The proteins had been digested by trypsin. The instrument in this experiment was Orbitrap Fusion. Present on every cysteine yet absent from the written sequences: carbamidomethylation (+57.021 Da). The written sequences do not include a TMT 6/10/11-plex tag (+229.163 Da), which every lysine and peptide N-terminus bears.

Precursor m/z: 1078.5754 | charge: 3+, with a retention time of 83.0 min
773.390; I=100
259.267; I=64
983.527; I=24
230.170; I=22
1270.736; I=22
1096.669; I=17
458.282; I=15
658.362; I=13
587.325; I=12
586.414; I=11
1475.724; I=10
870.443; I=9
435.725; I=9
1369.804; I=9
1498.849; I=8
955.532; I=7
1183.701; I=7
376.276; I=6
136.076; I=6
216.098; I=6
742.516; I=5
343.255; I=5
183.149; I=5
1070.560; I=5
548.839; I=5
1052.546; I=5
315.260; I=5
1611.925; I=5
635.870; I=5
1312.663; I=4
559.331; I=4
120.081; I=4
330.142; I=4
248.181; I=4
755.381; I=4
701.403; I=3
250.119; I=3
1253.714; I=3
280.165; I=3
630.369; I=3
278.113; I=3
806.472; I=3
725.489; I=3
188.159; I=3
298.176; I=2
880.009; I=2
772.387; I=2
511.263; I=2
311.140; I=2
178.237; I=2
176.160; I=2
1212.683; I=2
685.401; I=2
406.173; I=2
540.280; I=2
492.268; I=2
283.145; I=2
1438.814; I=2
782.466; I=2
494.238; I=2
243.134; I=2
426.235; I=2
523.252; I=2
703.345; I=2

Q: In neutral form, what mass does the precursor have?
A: It comes to 3232.704 Da, via (m/z − 1.00728) × 3.

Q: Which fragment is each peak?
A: y1 +K at 376.276; y3 +PL at 586.414; y4 +R at 742.516; y8 at 1096.669; y8 2+ at 548.839; y9 +S at 1183.701; y10 +S at 1270.736; y10 2+ at 635.870; y11 +V at 1369.804; y11 2+ at 685.401; y12 +E at 1498.849; y13 +L at 1611.925; y13 2+ at 806.472; y14 2+ +F at 880.009; b1 +L at 343.255; b2 +D at 458.282; b3 +E at 587.325; b4 +A at 658.362; b5 +D at 773.390; b6 +P at 870.443; b7 +I at 983.527; b8 +S at 1070.560; b10 +QN at 1312.663; b11 +Y at 1475.724; y4-NH3 at 725.489; y10-NH3 at 1253.714; b5-H2O at 755.381; b8-H2O at 1052.546; a1 at 315.260; a3 at 559.331; a4 at 630.369; a7 at 955.532; internal-SQ at 216.098; internal-LE at 243.134; internal-NY-CO at 250.119; internal-NY at 278.113; internal-PIS-H2O at 280.165; internal-YF-CO at 283.145; internal-PIS at 298.176; internal-YF at 311.140; internal-SQN at 330.142; internal-QNY at 406.173; internal-PISQ at 426.235; internal-PGAER at 511.263; internal-PISQN at 540.280; internal-PISQNY at 703.345; immonium F at 120.081; immonium Y at 136.076; tag ion at 230.170

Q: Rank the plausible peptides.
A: LDEADPISQNYFLEVSSPGAERPLK
Estimated probability: 99%
Not ruled out: none in contention

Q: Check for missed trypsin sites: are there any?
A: Zero missed sites.